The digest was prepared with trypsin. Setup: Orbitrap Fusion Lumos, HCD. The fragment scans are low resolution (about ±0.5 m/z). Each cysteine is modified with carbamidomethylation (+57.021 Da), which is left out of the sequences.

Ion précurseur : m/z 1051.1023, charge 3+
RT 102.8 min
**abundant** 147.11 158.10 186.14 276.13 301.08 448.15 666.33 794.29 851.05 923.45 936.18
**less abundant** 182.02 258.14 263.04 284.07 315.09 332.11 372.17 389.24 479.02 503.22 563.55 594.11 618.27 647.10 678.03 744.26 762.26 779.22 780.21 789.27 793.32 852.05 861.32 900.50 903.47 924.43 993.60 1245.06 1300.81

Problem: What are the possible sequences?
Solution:
1. NADM(+15.99)SEDMQQDAVDCATQAMEKYNIEK - 0.98

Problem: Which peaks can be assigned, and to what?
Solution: y1 = 147.11; a2 = 158.10; b2 = 186.14; y2 = 276.13; b3-NH3 = 284.07; b3 = 301.08; y3 = 389.24; b4 = 448.15; y4 = 503.22; y9++ = 563.55; y16-H2O+++ or y10-H2O++ = 618.27; b6-NH3 = 647.10; y5 = 666.33; y11++ = 678.03; b7 = 779.22; y13++ = 793.32; y6 = 794.29; y14++ = 851.05; y15++ = 900.50; y7 = 923.45; y7 M+1 = 924.43; y16++ = 936.18; y17++ = 993.60; y22-NH3++ = 1300.81

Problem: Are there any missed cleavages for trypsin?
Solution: missed=1; after K22.

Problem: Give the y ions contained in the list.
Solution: y1, y2, y3, y4, y5, y6, y7, y9, y11, y13, y14, y15, y16 and y17.

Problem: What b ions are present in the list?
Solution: b2, b3, b4 and b7.

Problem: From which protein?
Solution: Dynein light chain 2, cytoplasmic (Dynll2, Q9D0M5), residues 10 to 36.